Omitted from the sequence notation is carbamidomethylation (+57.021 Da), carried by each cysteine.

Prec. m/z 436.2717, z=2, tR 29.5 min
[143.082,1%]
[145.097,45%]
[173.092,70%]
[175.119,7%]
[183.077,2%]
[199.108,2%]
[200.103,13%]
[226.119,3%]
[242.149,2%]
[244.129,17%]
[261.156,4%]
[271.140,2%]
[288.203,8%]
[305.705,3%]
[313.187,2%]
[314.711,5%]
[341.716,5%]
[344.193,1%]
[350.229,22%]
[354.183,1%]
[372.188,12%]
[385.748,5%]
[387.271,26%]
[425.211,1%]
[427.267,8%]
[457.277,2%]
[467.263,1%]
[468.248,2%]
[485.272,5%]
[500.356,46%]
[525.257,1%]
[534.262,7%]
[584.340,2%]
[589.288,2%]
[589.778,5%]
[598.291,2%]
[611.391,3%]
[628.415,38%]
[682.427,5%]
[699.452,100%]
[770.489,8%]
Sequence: TAAQIVLR
Confidence: very high
Calculated mass: 870.5287 Da
Bond coverage: 7 of 7
Neutral mass: 870.529 Da
Interpreted peaks:
175.119: y1
288.203: y2
387.271: y3
500.356: y4
628.415: y5
314.711: y5++
699.452: y6
350.229: y6++
770.489: y7
385.748: y7++
173.092: b2
244.129: b3
372.188: b4
485.272: b5
584.340: b6
611.391: y5-NH3
682.427: y6-NH3
341.716: y6-NH3++
226.119: b3-H2O
467.263: b5-H2O
468.248: b5-NH3
145.097: a2
344.193: a4
457.277: a5
427.267: precursor-H2O++
143.082: AA internal
200.103: AQ internal
242.149: QI internal
271.140: AAQ internal
313.187: AQI internal

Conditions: Experimental condition: run type: standard. Spectra were acquired by HCD fragmentation. These are synthetic peptides, not a digest.